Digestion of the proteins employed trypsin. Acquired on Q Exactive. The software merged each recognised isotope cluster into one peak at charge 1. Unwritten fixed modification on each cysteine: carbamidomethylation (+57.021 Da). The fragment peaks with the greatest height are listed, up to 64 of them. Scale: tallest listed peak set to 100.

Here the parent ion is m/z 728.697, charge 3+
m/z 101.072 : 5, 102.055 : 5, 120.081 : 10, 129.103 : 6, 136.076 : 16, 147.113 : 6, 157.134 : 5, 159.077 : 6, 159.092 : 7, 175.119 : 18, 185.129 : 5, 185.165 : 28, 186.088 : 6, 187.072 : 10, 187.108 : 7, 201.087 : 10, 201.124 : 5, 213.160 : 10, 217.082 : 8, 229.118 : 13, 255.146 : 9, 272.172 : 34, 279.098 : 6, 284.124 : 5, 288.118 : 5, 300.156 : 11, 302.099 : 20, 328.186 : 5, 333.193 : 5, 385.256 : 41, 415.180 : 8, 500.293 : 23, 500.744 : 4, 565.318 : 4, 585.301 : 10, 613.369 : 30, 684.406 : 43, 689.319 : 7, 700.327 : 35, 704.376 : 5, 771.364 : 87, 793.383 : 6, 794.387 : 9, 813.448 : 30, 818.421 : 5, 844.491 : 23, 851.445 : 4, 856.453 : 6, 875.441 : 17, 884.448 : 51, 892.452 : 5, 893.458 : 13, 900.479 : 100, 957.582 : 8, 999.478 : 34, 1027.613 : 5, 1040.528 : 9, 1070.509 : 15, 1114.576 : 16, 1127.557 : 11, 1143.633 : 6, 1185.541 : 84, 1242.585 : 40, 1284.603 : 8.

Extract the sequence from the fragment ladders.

Precursor neutral mass is 2183.069 Da (m/z 728.697, charge state 3+).

Starting from water plus a proton (19.018), the y series reads from the C-terminus:
y1 175.119: +156.101 = R
y2 272.172: +97.053 = P
y3 385.256: +113.084 = L/I
y5 613.369: +228.113 = a gap consistent with D + L/I, or E + V, or M + P
y6 684.406: +71.037 = A
y7 813.448: +129.042 = E
y8 900.479: +87.031 = S
y10 1114.576: +214.097 = a gap consistent with D + V
Intact peptide (MH+) less the final y ion: 1069.50 = an unresolved gap

The b ladder begins at 1.007 (a proton) and is read from the N-terminus:
b 585.301: +584.294 = an unresolved gap
b 700.327: +115.026 = D
b 771.364: +71.037 = A
b 884.448: +113.084 = L/I
b 999.478: +115.030 = D
b 1070.509: +71.031 = A
b 1185.541: +115.032 = D
b 1284.603: +99.062 = V

Reading, N- to C-terminus: [584.294 Da]DALDADVSEA[228.113 Da]LPR (unresolved stretches are given as masses). Read L as L or I.

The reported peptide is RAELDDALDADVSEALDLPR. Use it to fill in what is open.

Gap 584.294 -> RAELD (584.292)
Gap 228.113 -> LD (228.111)
Peptide mass: 2183.071 Da (calculated).

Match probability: 99%
Fragment matches: 175.119 y(1) +R; 272.172 y(2) +P; 385.256 y(3) +L; 613.369 y(5) +LD; 684.406 y(6) +A; 813.448 y(7) +E; 900.479 y(8) +S; 1114.576 y(10) +DV; 585.301 b(5); 700.327 b(6) +D; 771.364 b(7) +A; 884.448 b(8) +L; 999.478 b(9) +D; 1070.509 b(10) +A; 1185.541 b(11) +D; 1284.603 b(12) +V; 255.146 y(2)-NH3; 856.453 a(8); 157.134 internal-AL-CO; 159.077 internal-DA-CO; 185.129 internal-AL; 187.072 internal-DA; 187.108 internal-VS; 201.087 internal-AE; 201.124 internal-LD-CO; 217.082 internal-SE; 229.118 internal-LD; 288.118 internal-SEA; 300.156 internal-DAL; 302.099 internal-DDA; 415.180 internal-LDDA; 102.055 E immonium